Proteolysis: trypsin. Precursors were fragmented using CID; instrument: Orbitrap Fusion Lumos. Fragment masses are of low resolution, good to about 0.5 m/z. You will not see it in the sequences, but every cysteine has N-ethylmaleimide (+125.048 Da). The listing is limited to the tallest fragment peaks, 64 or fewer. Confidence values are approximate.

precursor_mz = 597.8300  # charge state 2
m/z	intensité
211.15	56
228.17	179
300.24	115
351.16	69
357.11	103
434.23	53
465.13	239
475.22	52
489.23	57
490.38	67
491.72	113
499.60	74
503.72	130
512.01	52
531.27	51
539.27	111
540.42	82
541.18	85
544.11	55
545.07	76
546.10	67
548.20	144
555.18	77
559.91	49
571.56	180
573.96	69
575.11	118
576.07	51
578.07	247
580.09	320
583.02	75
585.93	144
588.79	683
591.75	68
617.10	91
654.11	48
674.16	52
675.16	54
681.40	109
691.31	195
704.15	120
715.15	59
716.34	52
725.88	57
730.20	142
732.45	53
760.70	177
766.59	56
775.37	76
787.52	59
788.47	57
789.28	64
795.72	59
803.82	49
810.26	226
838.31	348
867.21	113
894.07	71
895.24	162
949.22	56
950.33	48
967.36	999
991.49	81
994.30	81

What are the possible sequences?
VQEFLLNFGK [99%]

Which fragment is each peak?
211.15	b(2)-NH3
228.17	b(2)
351.16	y(3)
357.11	b(3)
465.13	y(4)
539.27	y(9)-H2O++
548.20	y(9)++
578.07	y(5)
588.79	parent-H2O++
617.10	b(5)
674.16	y(6)-NH3
691.31	y(6)
730.20	b(6)
838.31	y(7)
967.36	y(8)
991.49	b(8)

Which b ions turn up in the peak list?
b2, b3, b5, b6 and b8.